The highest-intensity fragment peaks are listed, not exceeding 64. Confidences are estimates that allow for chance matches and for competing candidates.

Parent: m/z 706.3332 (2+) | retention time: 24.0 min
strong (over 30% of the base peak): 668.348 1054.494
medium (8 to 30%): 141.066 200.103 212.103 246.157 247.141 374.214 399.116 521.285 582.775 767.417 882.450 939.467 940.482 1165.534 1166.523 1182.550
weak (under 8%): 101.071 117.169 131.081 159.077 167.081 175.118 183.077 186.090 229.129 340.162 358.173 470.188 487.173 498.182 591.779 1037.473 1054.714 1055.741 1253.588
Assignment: GTAQN(deam)GDVFFQAR, probability 99%
Calculated mass: 1410.6528 Da; Share of listed intensity explained: 86%; Cleavages seen: 11 of 12; Protein: Pyruvate:ferredoxin oxidoreductase (nifJ, A0A4P9C5U9); Protein positions: 217-229; Measured neutral mass: 1410.652 Da
Peak assignments:
mz,ion
101.07,Q immonium
131.08,a2
141.07,b2-H2O
159.08,b2
175.12,y1
200.10,internal-AQ
212.10,b3-H2O
229.13,y2-NH3
246.16,y2
340.16,b4-H2O
358.17,b4
374.21,y3
521.29,y4
582.78,y10-H2O²⁺
591.78,y10²⁺
668.35,y5
767.42,y6
882.45,y7
939.47,y8
1037.47,y9-NH3
1054.49,y9
1165.53,y10-NH3
1166.52,b11
1182.55,y10
1253.59,y11

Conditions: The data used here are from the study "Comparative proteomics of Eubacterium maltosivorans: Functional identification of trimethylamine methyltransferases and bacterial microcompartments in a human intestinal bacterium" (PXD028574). Sample origin: Eubacterium maltosivorans. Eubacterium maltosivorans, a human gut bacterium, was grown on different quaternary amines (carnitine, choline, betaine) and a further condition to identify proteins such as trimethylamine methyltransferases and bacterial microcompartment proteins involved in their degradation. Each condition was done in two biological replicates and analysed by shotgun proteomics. Cell pellets were sonicated, reduced (DTT), denatured (urea), alkylated (acrylamide), cleaned up by PAC on speedbeads, trypsin-digested overnight; peptides analysed by nanoLC-MS/MS on an Orbitrap Exploris 480. Sample details: material: cells; medium: basal medium with 2.5 g/L peptone and 2.5 g/L yeast extract; treatment: choline; dose: 20 mM; time: late exponential phase. The digesting enzyme was trypsin. Instrument: Orbitrap Exploris 480 (fragmentation by HCD).